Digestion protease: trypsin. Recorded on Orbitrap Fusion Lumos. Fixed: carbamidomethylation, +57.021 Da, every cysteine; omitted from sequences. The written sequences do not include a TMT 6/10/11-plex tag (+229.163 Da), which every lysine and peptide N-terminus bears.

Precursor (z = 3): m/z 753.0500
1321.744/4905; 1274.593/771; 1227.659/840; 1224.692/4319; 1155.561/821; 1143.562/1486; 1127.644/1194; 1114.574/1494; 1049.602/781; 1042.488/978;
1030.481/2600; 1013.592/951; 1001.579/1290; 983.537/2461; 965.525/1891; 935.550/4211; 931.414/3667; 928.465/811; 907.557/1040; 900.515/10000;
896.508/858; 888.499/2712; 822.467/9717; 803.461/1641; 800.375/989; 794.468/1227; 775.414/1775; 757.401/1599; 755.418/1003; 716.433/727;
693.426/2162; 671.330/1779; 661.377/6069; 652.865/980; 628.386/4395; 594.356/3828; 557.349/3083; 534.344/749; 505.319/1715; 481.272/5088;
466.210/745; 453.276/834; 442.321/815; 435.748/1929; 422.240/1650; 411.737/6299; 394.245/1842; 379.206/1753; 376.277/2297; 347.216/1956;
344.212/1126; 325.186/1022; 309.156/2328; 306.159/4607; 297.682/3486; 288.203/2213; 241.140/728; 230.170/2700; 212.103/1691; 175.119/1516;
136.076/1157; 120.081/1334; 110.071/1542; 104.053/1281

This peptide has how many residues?
Residue count: 19.

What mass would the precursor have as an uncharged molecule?
2256.128 Da, where the mass equals 3 times (m/z − 1.00728).

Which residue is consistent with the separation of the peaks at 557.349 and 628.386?
Observed 71.037, residue mass 71.037, matched to alanine (A).

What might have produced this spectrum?
  VLDAPGGGSMLVMEHLDMR, confident

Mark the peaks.
imm M (104.05) | imm H (110.07) | y1 (175.12) | internal-PGG (212.10) | tag ion (230.17) | y2 (306.16) | b2 (442.32) | y7++ (466.21) | b3 (557.35) | b4 (628.39) | y5 (671.33) | y6 (800.38) | b8 (896.51) | y7 (931.41) | b9-H2O (965.53) | b9 (983.54) | y8 (1030.48) | b10 (1114.57) | y9 (1143.56) | b11 (1227.66) | y10 (1274.59)
Probable second peptide in the scan: NHLVEIPPNLPSSLVELR [z=3] - y2 (288.20) | b2 (481.27) | b3 (594.36) | b4 (693.43) | y6 (716.43) | y7 (803.46) | b5 (822.47) | y8 (900.52) | b6 (935.55) | y9 (1013.59) | y10 (1127.64) | y11 (1224.69) | y12 (1321.74)